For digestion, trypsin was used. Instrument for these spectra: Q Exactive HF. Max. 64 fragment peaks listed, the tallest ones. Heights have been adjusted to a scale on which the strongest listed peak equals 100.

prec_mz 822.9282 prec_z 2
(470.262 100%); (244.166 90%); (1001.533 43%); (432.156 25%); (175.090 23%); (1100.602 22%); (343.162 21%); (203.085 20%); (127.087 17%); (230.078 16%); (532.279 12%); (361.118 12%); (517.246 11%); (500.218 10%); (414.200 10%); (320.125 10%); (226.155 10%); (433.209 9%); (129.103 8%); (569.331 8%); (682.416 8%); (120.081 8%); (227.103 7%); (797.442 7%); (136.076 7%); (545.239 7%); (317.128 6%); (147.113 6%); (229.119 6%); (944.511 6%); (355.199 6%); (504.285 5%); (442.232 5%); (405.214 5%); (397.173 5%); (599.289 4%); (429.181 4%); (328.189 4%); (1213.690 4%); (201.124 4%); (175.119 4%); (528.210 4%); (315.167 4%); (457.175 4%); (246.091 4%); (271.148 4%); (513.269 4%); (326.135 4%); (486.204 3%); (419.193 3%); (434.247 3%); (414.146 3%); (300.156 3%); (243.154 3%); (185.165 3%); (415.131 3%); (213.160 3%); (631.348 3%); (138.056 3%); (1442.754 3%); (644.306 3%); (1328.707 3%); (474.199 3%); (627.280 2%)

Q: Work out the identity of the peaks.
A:
120.081 immonium F
129.103 y(1)-H2O
147.113 y(1)
175.090 a(2)
185.165 internal LV-CO
201.124 internal DL-CO
203.085 b(2)
213.160 internal LV
226.155 y(2)-H2O
227.103 internal PE
229.119 internal DL
230.078 internal ND
244.166 y(2)
246.091 internal MN
317.128 b(3)
320.125 internal GFD
328.189 internal DLV
343.162 internal NDL
355.199 y(3)-H2O
361.118 internal MND
414.146 b(4)-H2O
415.131 b(4)-NH3
419.193 internal VGFD
432.156 b(4)
433.209 internal GFDL
442.232 internal NDLV
470.262 y(4)
474.199 internal MNDL
517.246 a(5)
528.210 b(5)-NH3
545.239 b(5)
569.331 y(5)
627.280 b(6)-NH3
644.306 b(6)
682.416 y(6)
797.442 y(7)
944.511 y(8)
1001.533 y(9)
1100.602 y(10)
1213.690 y(11)
1328.707 y(12)
1442.754 y(13)

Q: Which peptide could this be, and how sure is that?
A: AMNDLVGFDLVPEPK [99%]

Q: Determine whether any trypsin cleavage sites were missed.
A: None were missed.

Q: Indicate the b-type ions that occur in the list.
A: b2, b3, b4, b5 and b6.

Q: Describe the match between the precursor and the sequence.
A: m/z (calc) = 822.9187; error = +11.5 ppm.

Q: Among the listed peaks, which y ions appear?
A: y1, y2, y4, y5, y6, y7, y8, y9, y10, y11, y12 and y13.